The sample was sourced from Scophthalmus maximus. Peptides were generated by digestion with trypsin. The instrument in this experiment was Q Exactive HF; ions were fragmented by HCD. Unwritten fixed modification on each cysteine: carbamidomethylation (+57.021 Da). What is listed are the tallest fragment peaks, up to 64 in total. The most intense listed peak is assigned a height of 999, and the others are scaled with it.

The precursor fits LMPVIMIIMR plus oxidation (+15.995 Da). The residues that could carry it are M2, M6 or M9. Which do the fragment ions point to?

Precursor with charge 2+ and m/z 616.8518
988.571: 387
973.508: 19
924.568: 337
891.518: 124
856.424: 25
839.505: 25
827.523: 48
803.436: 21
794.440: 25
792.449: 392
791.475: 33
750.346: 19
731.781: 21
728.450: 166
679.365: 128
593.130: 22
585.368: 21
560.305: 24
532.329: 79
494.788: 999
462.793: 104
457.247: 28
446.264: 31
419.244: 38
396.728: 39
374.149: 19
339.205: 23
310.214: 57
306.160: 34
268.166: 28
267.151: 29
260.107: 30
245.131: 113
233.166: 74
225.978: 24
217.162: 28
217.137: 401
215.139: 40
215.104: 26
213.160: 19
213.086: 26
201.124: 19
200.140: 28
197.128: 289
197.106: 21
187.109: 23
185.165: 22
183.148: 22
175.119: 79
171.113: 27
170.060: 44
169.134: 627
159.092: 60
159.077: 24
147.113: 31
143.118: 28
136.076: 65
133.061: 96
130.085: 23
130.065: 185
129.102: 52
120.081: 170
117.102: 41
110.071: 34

Position of the modification: M6. Written out: LMPVIM[+15.9949]IIMR. y2 at 306.160, y3 at 419.244 and y4 at 532.329: consistent with M6, not with M9. Ion(s) y8++ at 494.788, y6 at 792.449 and y8 at 988.571: match for M6, no match for M2.

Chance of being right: 99%
Peak annotations:
ion	m/z
PV-CO internal	169.134
y1	175.119
VI-CO internal	185.165
PV internal	197.128
VI internal	213.160
a2	217.137
b2	245.131
y2	306.160
PVI internal	310.214
y6++	396.728
y3	419.244
y7++	446.264
PVIM[+15.9949] internal	457.247
y8-CH4SO++	462.793
y8++	494.788
y4	532.329
y9++	560.305
y5	679.365
y6-CH4SO	728.450
y6	792.449
y7-CH4SO	827.523
y7	891.518
y8-CH4SO	924.568
y8	988.571